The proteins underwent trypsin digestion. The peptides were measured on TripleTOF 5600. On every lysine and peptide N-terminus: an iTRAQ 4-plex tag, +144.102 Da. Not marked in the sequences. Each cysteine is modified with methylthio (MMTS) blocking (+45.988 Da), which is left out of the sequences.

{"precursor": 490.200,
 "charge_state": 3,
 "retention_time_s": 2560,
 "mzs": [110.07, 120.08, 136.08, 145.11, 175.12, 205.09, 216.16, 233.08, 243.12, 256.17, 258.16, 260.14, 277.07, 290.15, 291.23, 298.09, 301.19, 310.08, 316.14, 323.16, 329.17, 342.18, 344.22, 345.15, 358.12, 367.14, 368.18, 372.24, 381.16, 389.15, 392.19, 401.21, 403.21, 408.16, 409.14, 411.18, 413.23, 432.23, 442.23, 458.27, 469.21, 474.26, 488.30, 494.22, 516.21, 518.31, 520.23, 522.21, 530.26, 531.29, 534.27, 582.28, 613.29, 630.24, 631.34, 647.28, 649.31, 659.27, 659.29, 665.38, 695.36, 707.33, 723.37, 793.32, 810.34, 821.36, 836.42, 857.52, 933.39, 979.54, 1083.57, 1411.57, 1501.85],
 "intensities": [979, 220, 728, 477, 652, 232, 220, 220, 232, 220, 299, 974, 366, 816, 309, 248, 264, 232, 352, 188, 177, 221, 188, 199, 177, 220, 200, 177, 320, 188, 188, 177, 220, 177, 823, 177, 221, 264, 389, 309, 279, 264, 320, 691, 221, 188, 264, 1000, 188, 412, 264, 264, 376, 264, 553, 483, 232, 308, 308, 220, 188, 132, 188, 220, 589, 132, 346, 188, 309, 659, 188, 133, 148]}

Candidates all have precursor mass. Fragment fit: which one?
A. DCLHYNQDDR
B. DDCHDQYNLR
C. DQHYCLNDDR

Answer: A

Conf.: 99%
Peak identities:
- immonium H, 110.07
- immonium Y, 136.08
- cleaved tag, 145.11
- y1, 175.12
- b1, 260.14
- y2, 290.15
- b2, 409.14
- a3, 494.22
- y4-NH3, 516.21
- b3, 522.21
- y5-NH3, 630.24
- y5, 647.28
- b4, 659.27
- y6-NH3, 793.32
- y6, 810.34